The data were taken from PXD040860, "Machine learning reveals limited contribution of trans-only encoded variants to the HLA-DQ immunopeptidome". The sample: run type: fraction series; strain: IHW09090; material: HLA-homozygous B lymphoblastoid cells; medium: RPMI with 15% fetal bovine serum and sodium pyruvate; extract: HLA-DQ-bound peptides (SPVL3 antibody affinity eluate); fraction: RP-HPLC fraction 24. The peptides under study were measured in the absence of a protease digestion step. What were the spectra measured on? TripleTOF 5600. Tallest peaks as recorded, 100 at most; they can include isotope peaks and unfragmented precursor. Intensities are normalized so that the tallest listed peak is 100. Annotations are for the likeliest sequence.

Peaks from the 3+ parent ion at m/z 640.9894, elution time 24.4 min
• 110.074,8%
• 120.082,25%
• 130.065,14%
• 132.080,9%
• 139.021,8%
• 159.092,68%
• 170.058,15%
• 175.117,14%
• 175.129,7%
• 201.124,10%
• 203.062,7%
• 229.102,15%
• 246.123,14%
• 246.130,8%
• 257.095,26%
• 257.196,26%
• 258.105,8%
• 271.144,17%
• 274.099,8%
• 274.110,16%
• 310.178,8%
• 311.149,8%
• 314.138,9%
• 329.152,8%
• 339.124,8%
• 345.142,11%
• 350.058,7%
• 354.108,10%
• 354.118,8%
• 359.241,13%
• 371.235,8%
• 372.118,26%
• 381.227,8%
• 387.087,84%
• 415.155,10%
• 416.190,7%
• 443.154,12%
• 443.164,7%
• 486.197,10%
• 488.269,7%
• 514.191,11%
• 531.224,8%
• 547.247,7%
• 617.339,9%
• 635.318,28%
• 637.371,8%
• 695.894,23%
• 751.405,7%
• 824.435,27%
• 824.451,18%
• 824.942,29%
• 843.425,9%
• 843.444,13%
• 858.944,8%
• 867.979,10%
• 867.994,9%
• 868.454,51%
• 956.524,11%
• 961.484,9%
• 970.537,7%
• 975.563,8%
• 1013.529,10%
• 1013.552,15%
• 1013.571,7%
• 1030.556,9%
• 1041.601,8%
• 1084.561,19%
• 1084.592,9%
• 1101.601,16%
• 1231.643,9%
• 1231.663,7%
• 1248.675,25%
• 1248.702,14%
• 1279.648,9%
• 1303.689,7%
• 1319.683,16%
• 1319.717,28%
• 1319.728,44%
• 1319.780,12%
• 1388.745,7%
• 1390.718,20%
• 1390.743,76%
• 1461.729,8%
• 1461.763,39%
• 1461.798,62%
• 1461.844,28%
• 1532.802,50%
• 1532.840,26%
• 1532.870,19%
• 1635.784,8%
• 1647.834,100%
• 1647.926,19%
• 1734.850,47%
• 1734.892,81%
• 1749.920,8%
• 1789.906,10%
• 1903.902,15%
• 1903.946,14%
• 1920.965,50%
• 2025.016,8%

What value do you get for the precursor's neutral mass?
With 1.00728 as the proton mass, (m/z − 1.00728) × 3 = 1919.946 Da.

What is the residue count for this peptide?
It contains 18 residues.

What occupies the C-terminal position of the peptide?
Arginine [R].

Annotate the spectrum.
175.117: y1
359.241: y3
617.339: y5
1030.556: y9
1101.601: y10
1248.675: y11
1319.717: y12
1390.743: y13
1461.798: y14
1532.802: y15
1647.834: y16
824.435: y16 2+
1734.892: y17
531.224: b5
843.425: y7-NH3
956.524: y8-NH3
1013.529: y9-NH3
1084.561: y10-NH3
1231.643: y11-NH3
858.944: y17-H2O 2+
246.123: a2
635.318: p-NH3 3+
1920.965: p
345.142: int SDAA
120.082: imm F
159.092: imm W
824.942: y16 2+ isotope

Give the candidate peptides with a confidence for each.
{"WSDAAAAFAGLSREEALR": "99%"}

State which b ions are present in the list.
b5.